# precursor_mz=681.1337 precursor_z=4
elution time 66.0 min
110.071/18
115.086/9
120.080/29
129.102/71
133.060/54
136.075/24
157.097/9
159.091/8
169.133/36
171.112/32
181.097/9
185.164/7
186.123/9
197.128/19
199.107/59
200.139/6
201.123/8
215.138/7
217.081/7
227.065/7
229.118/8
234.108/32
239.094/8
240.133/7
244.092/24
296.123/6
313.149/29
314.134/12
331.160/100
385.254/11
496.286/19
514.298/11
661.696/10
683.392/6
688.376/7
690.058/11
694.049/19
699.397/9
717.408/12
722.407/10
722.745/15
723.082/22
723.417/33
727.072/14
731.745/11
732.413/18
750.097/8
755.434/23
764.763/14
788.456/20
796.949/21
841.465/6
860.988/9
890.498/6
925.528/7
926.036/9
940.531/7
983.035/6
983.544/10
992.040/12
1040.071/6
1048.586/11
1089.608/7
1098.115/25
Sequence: KAGKEPGLQIWRVEKFDLVPVPTN - confident, 99%
PTMs: none
Calculated monoisotopic mass: 2720.5014 Da
Explained intensity: 64%
Cleavages seen: 12 of 23
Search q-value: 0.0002
From protein: Gelsolin (GSN, P06396)
Position in protein: 61-84
Organism: Homo sapiens
Peak identities:
133.060: y1
234.108: y2
331.160: y3
841.465: y22³⁺
200.139: b2
385.254: b4
514.298: b5
796.949: b14²⁺
860.988: b15²⁺
992.040: b17²⁺
661.696: b17³⁺
1048.586: b18²⁺
699.397: b18³⁺
1098.115: b19²⁺
764.763: b20³⁺
217.081: y2-NH3
313.149: y3-H2O
314.134: y3-NH3
722.407: y7-NH3
240.133: b3-NH3
120.080: b3-H2O²⁺
496.286: b5-H2O
723.417: b13-H2O²⁺
925.528: b16-H2O²⁺
983.035: b17-H2O²⁺
1040.071: b18-NH3²⁺
1089.608: b19-NH3²⁺
169.133: internal-VP-CO
171.112: internal-GL
181.097: internal-PT-H2O
186.123: internal-GK
197.128: internal-VP
199.107: internal-PT
201.123: internal-VE-CO
229.118: internal-VE
159.091: immonium W
926.036: b16-H2O²⁺ iso1
983.544: b17-H2O²⁺ iso1

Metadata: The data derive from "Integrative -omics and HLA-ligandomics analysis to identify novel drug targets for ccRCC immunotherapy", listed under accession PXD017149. The origin of the sample is Homo sapiens. Experimental condition: material: tumor tissue; clinical group: clear cell renal cell carcinoma; extract: HLA class II peptides (Tü39 and L243 immunoprecipitation). Enzyme: none (no digestion step). Mass spectrometer: LTQ Orbitrap. Fragmentation method: HCD.